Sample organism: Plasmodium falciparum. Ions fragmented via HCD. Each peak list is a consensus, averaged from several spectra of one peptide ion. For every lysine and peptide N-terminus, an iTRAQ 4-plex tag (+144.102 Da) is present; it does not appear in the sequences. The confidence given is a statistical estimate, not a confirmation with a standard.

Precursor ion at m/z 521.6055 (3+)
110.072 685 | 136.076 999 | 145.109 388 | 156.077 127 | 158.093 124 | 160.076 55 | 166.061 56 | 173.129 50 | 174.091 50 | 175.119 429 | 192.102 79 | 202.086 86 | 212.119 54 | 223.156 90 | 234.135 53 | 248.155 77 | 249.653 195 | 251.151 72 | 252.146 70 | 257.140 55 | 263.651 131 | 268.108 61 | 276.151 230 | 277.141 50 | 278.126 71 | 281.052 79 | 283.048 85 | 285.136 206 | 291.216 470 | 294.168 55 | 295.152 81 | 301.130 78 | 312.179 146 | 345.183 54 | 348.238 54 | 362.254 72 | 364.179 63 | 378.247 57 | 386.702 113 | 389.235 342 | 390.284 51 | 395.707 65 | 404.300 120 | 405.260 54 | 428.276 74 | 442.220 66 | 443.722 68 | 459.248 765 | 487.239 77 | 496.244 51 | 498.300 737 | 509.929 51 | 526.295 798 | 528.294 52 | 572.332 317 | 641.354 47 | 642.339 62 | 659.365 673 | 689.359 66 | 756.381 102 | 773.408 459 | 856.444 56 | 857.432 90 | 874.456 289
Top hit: MLHYTNSIFHR
Probability correct: 99%
Other contenders: none in contention
PTMs: only the fixed ones
Calculated monoisotopic mass: 1561.7946 Da
Fragment ions: 136.076 immonium Y, 526.295 b(3), 459.248 y(3), 498.300 a(3), 110.072 immonium H, 659.365 y(5), 773.408 y(6), 175.119 y(1), 145.109 cleaved tag, 389.235 b(2), 572.332 y(4), 874.456 y(7), 276.151 b(1), 285.136 internal-FH, 312.179 y(2), 263.651 b(3)(2+), 158.093 y(1)-NH3, 386.702 b(5)-H2O(2+), 756.381 y(6)-NH3, 857.432 y(7)-NH3, 223.156 internal-LH-CO, 202.086 internal-NS, 295.152 y(2)-NH3, 301.130 internal-HY, 487.239 b(7)-H2O(2+), 248.155 a(1), 251.151 internal-LH, 443.722 b(6)-H2O(2+), 689.359 b(4), 442.220 y(3)-NH3, 395.707 b(5)(2+), 642.339 y(5)-NH3, 856.444 y(7)-H2O, 294.168 y(2)-H2O, 257.140 internal-FH-CO, 345.183 b(4)(2+), 496.244 b(7)(2+), 174.091 internal-NS-CO, 641.354 y(5)-H2O